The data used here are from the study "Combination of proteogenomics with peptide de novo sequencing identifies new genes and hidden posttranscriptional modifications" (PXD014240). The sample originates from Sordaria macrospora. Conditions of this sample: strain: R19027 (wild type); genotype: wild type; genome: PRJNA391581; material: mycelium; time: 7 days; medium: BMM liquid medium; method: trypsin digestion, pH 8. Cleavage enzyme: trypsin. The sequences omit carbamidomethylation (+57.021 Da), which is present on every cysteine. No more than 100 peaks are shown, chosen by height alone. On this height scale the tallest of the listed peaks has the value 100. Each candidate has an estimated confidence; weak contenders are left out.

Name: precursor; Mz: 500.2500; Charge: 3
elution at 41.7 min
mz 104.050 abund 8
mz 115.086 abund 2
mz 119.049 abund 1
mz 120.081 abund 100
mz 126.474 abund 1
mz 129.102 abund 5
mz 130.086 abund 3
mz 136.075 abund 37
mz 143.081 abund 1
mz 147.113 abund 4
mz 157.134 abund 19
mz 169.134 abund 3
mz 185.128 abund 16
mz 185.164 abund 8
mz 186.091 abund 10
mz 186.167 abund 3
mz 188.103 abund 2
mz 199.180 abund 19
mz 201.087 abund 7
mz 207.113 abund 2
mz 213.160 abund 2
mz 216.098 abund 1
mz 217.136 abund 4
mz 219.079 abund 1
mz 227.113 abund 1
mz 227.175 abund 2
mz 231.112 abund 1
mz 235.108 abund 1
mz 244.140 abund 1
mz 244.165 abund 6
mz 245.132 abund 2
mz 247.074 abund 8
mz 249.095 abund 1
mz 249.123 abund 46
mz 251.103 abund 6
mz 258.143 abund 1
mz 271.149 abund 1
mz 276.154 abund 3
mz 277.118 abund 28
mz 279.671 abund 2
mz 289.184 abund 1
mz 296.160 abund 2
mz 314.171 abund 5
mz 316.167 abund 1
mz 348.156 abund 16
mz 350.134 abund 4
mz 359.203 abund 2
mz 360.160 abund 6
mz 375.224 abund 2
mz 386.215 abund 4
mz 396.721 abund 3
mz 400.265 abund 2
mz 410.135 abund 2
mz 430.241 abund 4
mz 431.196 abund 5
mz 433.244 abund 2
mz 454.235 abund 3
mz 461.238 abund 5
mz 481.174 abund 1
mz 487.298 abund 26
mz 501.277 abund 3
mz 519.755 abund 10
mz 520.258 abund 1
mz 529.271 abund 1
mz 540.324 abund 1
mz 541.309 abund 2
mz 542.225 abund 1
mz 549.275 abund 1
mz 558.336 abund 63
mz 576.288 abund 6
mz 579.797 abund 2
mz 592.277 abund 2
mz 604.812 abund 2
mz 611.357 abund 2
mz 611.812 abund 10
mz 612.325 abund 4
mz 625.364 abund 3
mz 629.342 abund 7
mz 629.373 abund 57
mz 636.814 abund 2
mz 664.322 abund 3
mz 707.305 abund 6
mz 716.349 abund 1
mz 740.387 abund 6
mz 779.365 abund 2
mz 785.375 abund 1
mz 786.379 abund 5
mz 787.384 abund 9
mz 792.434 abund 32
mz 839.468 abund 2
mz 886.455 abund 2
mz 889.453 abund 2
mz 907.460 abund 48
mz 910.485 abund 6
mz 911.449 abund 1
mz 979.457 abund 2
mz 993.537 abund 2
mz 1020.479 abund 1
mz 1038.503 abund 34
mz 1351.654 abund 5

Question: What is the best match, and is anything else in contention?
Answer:
1) FEALMDYAASRPK, firm

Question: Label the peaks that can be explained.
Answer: 115.086 is internal AA-CO | 120.081 is F immonium | 129.102 is y1-H2O | 130.086 is y1-NH3 | 136.075 is Y immonium | 143.081 is internal AA | 147.113 is y1 | 157.134 is internal AL-CO | 185.128 is internal AL | 201.087 is internal EA | 207.113 is internal YA-CO | 217.136 is internal LM-CO | 219.079 is internal MD-CO | 235.108 is internal YA | 244.140 is internal SR | 244.165 is y2 | 245.132 is internal LM | 247.074 is internal MD | 249.123 is a2 | 277.118 is b2 | 279.671 is y5++ | 296.160 is internal EAL-H2O | 314.171 is internal EAL | 316.167 is internal ALM | 348.156 is b3 | 350.134 is internal DYA | 360.160 is internal LMD | 386.215 is internal AASR | 396.721 is y7++ | 400.265 is y3 | 410.135 is internal MDY | 431.196 is internal ALMD | 433.244 is a4 | 454.235 is y8++ | 461.238 is b4 | 481.174 is internal MDYA | 487.298 is y4 | 519.755 is y9++ | 520.258 is y9++ M+1 | 540.324 is y5-H2O | 541.309 is y5-NH3 | 558.336 is y5 | 592.277 is b5 | 611.357 is y6-H2O | 611.812 is y11++ | 629.373 is y6 | 707.305 is b6 | 792.434 is y7 | 889.453 is y8-H2O | 907.460 is y8 | 1038.503 is y9 | 1351.654 is y12

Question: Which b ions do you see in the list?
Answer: b2, b3, b4, b5 and b6.